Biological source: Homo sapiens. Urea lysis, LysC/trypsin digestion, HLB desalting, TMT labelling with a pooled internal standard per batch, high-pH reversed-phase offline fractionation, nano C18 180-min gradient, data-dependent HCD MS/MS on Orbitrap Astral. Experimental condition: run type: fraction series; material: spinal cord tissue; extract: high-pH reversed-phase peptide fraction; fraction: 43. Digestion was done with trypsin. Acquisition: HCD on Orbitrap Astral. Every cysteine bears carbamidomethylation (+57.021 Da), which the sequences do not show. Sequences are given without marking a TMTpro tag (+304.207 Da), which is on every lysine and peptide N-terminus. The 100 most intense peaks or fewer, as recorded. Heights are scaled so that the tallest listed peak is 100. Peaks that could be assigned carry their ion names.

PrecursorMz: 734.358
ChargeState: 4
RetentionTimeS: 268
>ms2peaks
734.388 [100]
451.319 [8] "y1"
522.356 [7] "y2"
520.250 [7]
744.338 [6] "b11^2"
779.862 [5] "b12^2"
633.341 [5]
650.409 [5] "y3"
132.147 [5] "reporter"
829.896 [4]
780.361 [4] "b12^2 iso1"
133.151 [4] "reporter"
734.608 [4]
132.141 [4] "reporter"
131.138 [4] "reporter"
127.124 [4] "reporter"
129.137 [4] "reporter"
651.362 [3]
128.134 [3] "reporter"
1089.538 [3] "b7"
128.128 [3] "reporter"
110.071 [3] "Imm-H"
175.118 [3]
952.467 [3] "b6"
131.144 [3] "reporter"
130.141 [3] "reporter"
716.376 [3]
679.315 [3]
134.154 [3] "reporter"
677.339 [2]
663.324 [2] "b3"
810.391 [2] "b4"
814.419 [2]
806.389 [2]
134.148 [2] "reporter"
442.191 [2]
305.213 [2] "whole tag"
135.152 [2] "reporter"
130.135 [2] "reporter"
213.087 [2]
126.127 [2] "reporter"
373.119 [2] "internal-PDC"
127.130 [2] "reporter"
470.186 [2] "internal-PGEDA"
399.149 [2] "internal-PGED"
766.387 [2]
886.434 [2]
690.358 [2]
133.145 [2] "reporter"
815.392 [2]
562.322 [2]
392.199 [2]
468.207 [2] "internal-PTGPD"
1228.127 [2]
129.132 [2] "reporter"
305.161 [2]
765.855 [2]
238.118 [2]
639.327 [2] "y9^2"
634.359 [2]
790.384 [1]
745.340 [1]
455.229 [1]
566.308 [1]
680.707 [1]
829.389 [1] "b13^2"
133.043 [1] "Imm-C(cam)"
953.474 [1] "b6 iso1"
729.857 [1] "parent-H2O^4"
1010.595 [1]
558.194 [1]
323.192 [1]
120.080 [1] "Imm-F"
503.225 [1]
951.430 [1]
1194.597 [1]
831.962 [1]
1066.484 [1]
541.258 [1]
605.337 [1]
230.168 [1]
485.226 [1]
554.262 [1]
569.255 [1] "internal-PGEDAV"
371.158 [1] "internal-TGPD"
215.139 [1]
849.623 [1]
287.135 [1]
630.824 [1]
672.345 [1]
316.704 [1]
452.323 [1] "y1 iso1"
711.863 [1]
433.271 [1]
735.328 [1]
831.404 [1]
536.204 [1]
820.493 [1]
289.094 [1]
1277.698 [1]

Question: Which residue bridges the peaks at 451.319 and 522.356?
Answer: Observed difference: 71.037. Matching residue: alanine (A). Residue mass: 71.037.

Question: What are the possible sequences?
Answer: NEDFAAHPGEDAVPTGPDCQAK [almost certain, 99%]

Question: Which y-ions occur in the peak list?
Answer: y1, y2, y3 and y9.

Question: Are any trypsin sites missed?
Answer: It has none.